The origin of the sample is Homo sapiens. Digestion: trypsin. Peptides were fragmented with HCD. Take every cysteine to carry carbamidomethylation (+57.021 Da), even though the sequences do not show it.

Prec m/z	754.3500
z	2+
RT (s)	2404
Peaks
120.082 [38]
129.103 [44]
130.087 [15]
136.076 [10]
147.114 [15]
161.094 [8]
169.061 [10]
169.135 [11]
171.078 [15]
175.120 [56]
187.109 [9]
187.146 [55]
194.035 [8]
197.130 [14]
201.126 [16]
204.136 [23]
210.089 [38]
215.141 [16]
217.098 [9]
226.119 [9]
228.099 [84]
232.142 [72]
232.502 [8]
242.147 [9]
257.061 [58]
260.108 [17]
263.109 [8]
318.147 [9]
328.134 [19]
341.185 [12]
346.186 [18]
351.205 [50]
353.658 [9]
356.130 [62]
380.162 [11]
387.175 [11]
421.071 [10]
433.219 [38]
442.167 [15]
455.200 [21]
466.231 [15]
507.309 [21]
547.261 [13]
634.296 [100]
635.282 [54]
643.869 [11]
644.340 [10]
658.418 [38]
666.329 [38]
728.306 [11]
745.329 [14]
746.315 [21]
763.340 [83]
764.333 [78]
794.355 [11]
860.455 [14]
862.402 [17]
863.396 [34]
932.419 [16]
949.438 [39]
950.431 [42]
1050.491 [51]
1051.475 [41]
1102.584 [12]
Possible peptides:
#1 [Acetyl]-GCVVTSVESNSNGR: 99%
PTMs: acetylation on the N-terminus
Chemical formula: C58H98N20O25S
Calculated mass: 1506.6733 Da
Cleavages seen: 10 of 13
Species: Homo sapiens
Measured neutral mass: 1506.685 Da
Peaks accounted for:
| m/z | ion |
|---|---|
| 634.296 | y(6) |
| 763.340 | y(7) |
| 232.142 | y(2) |
| 175.120 | y(1) |
| 1050.491 | y(10) |
| 949.438 | y(9) |
| 433.219 | y(4) |
| 746.315 | y(7)-17 |
| 346.186 | y(3) |
| 862.402 | y(8) |
| 932.419 | y(9)-17 |
| 745.329 | y(7)-18 |
| 547.261 | y(5) |